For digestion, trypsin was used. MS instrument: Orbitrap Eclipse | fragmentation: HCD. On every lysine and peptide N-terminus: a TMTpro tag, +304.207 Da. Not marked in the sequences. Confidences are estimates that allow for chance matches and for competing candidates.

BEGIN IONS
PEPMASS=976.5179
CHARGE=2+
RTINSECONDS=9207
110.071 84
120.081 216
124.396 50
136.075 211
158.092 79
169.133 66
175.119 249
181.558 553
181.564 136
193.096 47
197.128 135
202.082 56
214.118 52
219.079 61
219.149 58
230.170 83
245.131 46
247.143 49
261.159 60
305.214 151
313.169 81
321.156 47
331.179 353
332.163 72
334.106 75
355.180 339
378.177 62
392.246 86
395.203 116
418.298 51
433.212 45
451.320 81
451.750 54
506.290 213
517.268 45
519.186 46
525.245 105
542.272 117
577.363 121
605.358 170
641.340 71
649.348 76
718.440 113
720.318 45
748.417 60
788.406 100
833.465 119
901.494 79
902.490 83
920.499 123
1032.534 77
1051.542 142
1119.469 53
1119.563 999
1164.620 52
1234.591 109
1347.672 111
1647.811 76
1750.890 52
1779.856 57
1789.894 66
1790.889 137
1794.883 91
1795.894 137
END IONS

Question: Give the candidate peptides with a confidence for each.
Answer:
1) SNVIDSMLFVFGYR (0.99)

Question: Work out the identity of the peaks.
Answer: y1 (175.119), y3 (395.203), y4 (542.272), y5 (641.340), y6 (788.406), y7 (901.494), y8 (1032.534), y9 (1119.563), y10 (1234.591), y11 (1347.672), b1 (392.246), b2 (506.290), b3 (605.358), b4 (718.440), b5 (833.465), b6 (920.499), b7 (1051.542), b8 (1164.620), y1-NH3 (158.092), y2-NH3 (321.156), y3-NH3 (378.177), y4-NH3 (525.245), b6-H2O (902.490), a3 (577.363), int(NV) (214.118), int(SM) (219.079), int(FV-CO) (219.149), int(ML) (245.131), int(FV) (247.143), int(LF) (261.159), int(SML) (332.163), int(DSM) (334.106), immonium F (120.081), immonium Y (136.075), cleaved tag (305.214)